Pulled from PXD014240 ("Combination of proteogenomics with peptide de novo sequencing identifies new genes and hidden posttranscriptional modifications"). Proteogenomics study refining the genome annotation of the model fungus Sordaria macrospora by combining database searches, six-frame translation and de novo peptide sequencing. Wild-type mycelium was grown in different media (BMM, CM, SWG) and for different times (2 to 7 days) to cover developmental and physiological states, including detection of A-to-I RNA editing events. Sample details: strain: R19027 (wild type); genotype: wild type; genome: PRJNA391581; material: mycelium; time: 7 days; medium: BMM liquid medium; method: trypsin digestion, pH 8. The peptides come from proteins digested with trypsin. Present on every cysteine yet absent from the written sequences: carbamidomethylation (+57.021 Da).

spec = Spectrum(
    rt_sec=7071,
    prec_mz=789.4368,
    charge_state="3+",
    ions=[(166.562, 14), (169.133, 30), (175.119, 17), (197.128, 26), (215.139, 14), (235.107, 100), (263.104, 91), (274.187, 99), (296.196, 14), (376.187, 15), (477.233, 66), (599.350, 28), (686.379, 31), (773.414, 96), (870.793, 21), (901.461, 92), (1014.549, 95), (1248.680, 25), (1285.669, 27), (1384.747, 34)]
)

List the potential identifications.
DFLTPLPVVVDGVIQSSPIDVR
Probability correct: 0.99
Other contenders: none close

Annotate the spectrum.
169.133 = int(PV-CO), 175.119 = y1, 197.128 = int(PV), 215.139 = int(LT), 235.107 = a2, 263.104 = b2, 274.187 = y2, 296.196 = int(PVV), 376.187 = b3, 477.233 = b4, 599.350 = y5, 686.379 = y6, 773.414 = y7, 901.461 = y8, 1014.549 = y9, 1285.669 = y12, 1384.747 = y13

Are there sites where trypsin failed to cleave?
None.

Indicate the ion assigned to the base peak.
The peak at m/z 235.107 is a2: the first 2 residues (DF), charge 1+, minus CO.

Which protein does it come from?
Actin-related protein 3 (SMACR_02441, A0A8S8ZND9), residues 311 to 332.

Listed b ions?
b2, b3 and b4.